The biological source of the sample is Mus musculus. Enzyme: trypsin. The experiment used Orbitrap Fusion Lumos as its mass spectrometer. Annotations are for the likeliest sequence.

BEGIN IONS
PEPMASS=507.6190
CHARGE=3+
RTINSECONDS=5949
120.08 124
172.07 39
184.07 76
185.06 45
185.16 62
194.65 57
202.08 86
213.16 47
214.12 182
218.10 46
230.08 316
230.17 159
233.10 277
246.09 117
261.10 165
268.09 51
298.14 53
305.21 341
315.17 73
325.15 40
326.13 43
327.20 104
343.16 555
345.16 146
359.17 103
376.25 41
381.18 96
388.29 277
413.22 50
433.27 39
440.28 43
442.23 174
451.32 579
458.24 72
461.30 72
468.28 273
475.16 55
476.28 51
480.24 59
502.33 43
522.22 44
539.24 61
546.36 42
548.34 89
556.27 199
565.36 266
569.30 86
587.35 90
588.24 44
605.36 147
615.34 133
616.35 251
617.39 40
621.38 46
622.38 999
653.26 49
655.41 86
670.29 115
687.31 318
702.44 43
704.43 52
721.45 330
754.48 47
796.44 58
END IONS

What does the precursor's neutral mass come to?
Neutral mass: 1519.835 Da; formula: (m/z − 1.00728) × 3.

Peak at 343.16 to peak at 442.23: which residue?
The step is 99.07; valine (V) has residue mass 99.07 and matches it.

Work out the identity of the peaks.
y1 (451.32), y2 (565.36), y3 (622.38), y4 (721.45), b2 (230.08), b3 (343.16), b4 (442.23), b5 (556.27), b6 (687.31), y2-NH3 (548.34), y3-NH3 (605.36), y4-NH3 (704.43), b3-H2O (325.15), b3-NH3 (326.13), b5-NH3 (539.24), b6-NH3 (670.29), a2 (202.08), a3 (315.17), internal GN (172.07), internal IV-CO (185.16), internal IV (213.16), internal VN (214.12), internal NM-CO (218.10), internal NM (246.09), internal IVN (327.20), internal VNM (345.16), internal NML (359.17), internal IVNM (458.24), intact tag (305.21)

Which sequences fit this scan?
NDIVNMLVGNK[TMTpro] - high

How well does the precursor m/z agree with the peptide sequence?
From the calculated m/z, 507.6190, an error of -0.1 ppm follows.

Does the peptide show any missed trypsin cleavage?
The peptide contains none.

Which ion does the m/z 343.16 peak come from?
For m/z 343.16, the assignment is b3: the first 3 residues (NDI), charge 1+.